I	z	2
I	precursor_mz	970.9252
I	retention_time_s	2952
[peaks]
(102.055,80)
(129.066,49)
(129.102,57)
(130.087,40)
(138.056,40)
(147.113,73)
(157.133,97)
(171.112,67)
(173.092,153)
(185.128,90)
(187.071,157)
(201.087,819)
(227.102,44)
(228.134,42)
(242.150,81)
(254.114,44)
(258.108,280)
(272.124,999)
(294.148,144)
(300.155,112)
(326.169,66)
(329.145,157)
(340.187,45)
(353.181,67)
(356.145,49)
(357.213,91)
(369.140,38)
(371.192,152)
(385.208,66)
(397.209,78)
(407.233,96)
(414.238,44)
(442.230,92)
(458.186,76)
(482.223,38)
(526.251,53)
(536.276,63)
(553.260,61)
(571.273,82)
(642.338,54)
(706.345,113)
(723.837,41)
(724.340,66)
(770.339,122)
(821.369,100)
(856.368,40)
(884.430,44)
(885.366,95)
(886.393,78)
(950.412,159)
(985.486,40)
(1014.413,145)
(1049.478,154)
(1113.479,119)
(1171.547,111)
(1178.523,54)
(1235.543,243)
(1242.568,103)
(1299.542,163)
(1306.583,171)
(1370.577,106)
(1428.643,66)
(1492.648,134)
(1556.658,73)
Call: AEALGEAGEVEDSM[Oxidation]ELM[Oxidation]K
ID confidence: very strong, 99%
Mods: oxidation on M14 and oxidation on M17 | Formula: C78H129N19O34S2 | Calculated mass: 1939.8391 Da | Precursor mass error: -1.7 ppm | Share of listed intensity explained: 81% | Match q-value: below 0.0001 | Protein: Putative RNA-binding protein Alsin2 (Alsin2, Q9VVI1) | Observed mass: 1939.836 Da | Stretches of unproven order: A1-E2, G8-E9, S13-M14
Ion assignments: y1+ (147.113); y2+ (294.148); y3+ (407.233); y4+ (536.276); y6+ (770.339); y7+ (885.366); y8+ (1014.413); y9+ (1113.479); y11+ (1299.542); y12+ (1370.577); y14+ (1556.658); b2+ (201.087); b3+ (272.124); b4+ (385.208); b5+ (442.230); b6+ (571.273); y1-H2O+ (129.102); y1-NH3+ (130.087); y6-CH4SO+ (706.345); y7-CH4SO+ (821.369); y8-CH4SO+ (950.412); y9-CH4SO+ (1049.478); y10-CH4SO+ (1178.523); y11-CH4SO+ (1235.543); y12-CH4SO+ (1306.583); y14-CH4SO+ (1492.648); b3-H2O+ (254.114); b6-H2O+ (553.260); a2+ (173.092); a4+ (357.213); a5+ (414.238); int AG (129.066); int AL-CO (157.133); int LG (171.112); int AL (185.128); int GE (187.071); int ALG (242.150); int GEA (258.108); int LGE (300.155); int EALG (371.192); imm. E (102.055)

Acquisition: Biological source: Drosophila melanogaster. Digestion was done with trypsin. Fragment spectra were generated by HCD and measured on Q Exactive.